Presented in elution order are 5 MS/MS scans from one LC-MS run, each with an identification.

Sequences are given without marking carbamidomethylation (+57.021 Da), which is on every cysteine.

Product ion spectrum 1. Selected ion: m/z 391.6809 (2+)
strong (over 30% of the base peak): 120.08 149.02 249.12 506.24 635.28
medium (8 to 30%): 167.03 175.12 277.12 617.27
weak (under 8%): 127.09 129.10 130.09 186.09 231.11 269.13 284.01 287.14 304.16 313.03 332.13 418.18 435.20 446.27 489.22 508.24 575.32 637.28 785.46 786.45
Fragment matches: 175.12 is y1 +R | 304.16 is y2 +E | 435.20 is y3 +M | 506.24 is y4 +A | 635.28 is y5 +E | 277.12 is b2 +FE | 287.14 is y2-NH3 | 418.18 is y3-NH3 | 489.22 is y4-NH3 | 617.27 is y5-H2O | 249.12 is a2 | 332.13 is int(EAM) | 120.08 is Imm-F
Peptide: FEAMER - near certain, 99%
Modifications: none | Explained intensity: 63% | Bond coverage: 5 of 5

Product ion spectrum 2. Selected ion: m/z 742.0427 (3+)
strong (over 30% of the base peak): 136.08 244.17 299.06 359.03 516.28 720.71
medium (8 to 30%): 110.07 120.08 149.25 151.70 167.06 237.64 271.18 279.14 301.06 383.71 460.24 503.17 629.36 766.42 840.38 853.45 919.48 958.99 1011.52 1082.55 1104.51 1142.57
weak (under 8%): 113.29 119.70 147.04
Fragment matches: 244.17 is y2 +PK | 516.28 is y5 +ASN | 629.36 is y6 +I | 766.42 is y7 +H | 383.71 is y7 2+ | 853.45 is y8 +S | 1011.52 is y10 +SA | 1142.57 is y11 +M | 919.48 is b8 | 460.24 is b8 2+ | 1082.55 is b9 +Y | 110.07 is Imm-H | 120.08 is Imm-F | 136.08 is Imm-Y
Peptide: NM(ox)RALFGLYMSASHIASNPK - very likely, 90%
Modifications: oxidation on M2 | Explained intensity: 50% | Bond coverage: 8 of 19

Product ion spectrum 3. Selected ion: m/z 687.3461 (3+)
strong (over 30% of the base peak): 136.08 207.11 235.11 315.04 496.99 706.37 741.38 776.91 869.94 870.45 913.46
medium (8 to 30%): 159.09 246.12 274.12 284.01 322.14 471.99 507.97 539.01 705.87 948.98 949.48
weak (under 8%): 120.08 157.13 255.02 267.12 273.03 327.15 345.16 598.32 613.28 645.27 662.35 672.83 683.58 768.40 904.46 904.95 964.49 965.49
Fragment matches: 598.32 is y10 2+ | 662.35 is y11 2+ +Q | 705.87 is y12 2+ +S | 741.38 is y13 2+ +A | 776.91 is y14 2+ +A | 869.94 is y15 2+ +W | 913.46 is y16 2+ +S | 948.98 is y17 2+ +A | 235.11 is b2 +YA | 322.14 is b3 +S | 768.40 is y14-NH3 2+ | 904.46 is y16-H2O 2+ | 904.95 is y16-NH3 2+ | 207.11 is a2 | 246.12 is int(SW-CO) | 274.12 is int(SW) | 345.16 is int(ASW) | 120.08 is Imm-F | 136.08 is Imm-Y | 159.09 is Imm-W | 949.48 is y17 2+ 13C
Peptide: YASWAASQINRAYQFAGR - very likely, 90%
Modifications: none | Explained intensity: 71% | Bond coverage: 8 of 17

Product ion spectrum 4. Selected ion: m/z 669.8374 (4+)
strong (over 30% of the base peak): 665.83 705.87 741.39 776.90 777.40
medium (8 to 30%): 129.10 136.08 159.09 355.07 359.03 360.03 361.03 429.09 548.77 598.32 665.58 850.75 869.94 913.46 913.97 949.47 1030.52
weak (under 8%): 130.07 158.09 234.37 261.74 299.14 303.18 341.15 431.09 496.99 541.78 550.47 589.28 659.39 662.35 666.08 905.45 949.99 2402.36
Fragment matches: 303.18 is y3 +AGR | 541.78 is y9 2+ | 598.32 is y10 2+ +I | 662.35 is y11 2+ +Q | 705.87 is y12 2+ +S | 741.39 is y13 2+ +A | 776.90 is y14 2+ +A | 869.94 is y15 2+ +W | 913.46 is y16 2+ +S | 1030.52 is y18 2+ +YA | 158.09 is y1-NH3 | 341.15 is b3-NH3 | 589.28 is b10-H2O 2+ | 665.58 is parent-NH3 4+ | 136.08 is Imm-Y | 159.09 is Imm-W | 665.83 is parent-NH3 4+ 13C | 777.40 is y14 2+ 13C | 913.97 is y16 2+ 13C
Peptide: KDNMKYASWAASQINRAYQFAGR - very likely, 90%
Modifications: none | Explained intensity: 75% | Bond coverage: 10 of 22

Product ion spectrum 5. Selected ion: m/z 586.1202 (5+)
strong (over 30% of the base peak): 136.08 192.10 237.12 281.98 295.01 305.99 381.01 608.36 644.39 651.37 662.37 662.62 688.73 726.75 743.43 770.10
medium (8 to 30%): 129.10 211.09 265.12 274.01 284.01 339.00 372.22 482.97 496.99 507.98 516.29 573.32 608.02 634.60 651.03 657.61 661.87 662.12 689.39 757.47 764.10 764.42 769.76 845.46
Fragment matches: 516.29 is y4 | 644.39 is y5 +K | 757.47 is y6 +L | 608.02 is y15 3+ | 651.03 is y16 3+ +E | 688.73 is y17 3+ +L | 726.75 is y18 3+ +N | 769.76 is y19 3+ +E | 845.46 is y22 3+ +GGL | 265.12 is b2 +YT | 237.12 is a2 | 136.08 is Imm-Y
Peptide: YTQGGLENLELSRKYFAQALKLNNR - very likely, 90%
Modifications: none | Explained intensity: 32% | Bond coverage: 10 of 24

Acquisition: In terms of species, the sample is from Homo sapiens. The protease here was trypsin. Note that fragmentation was by HCD.